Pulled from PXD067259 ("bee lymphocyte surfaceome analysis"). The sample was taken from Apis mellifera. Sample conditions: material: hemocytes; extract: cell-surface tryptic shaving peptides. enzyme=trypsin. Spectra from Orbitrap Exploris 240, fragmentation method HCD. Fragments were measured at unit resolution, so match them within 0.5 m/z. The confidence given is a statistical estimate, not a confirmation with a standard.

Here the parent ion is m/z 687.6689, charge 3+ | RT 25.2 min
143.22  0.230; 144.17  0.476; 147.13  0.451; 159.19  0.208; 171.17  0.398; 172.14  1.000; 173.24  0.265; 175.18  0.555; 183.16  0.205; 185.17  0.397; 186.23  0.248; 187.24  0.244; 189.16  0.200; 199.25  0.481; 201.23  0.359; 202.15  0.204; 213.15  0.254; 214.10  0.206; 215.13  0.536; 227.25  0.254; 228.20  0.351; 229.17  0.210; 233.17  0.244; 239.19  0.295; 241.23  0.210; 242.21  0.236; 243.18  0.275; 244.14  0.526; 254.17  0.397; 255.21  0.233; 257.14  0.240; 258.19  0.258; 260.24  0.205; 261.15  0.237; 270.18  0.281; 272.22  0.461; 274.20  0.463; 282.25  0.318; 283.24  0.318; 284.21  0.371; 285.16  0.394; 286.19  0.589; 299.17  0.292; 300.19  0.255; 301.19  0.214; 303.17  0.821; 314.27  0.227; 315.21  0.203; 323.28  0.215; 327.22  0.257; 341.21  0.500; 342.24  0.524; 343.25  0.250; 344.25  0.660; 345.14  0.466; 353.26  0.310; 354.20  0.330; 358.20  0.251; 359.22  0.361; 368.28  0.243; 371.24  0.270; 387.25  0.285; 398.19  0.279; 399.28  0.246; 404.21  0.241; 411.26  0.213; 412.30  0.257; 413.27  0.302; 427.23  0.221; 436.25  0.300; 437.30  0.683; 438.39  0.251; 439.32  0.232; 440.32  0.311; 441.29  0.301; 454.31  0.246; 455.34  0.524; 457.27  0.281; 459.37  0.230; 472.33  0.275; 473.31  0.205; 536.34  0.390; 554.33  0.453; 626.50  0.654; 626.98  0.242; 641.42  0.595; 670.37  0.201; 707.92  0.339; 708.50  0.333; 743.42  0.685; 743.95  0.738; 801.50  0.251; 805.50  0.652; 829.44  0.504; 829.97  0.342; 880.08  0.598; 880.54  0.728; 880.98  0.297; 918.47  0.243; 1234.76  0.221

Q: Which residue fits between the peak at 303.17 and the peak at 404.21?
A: Gap of 101.04 observed, consistent with residue mass 101.05 for threonine (T).

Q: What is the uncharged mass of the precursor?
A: It comes to 2059.985 Da, via (m/z − 1.00728) × 3.

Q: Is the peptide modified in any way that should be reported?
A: Modifications to report: none.

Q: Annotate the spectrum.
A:
  175.18 y1 +R
  359.22 y3 +PS
  641.42 y6 +PGQ
  626.50 y12^2
  707.92 y13^2 +Y
  743.42 y14^2 +A
  829.44 y16^2 +GD
  880.08 y17^2 +T
  172.14 b2 +NG
  303.17 b3 +M
  404.21 b4 +T
  387.25 b4-NH3
  144.17 a2

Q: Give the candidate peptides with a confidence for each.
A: NGMTGDAYGGLNIRPGQPSR 0.99

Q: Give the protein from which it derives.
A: Hymenoptaecin (Q10416), residues 68 to 87 (not unique: other genes encoding it, 1).

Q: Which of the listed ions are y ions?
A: y1, y3, y6, y12, y13, y14, y16 and y17.

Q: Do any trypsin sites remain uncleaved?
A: There are none.

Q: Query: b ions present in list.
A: b2, b3 and b4.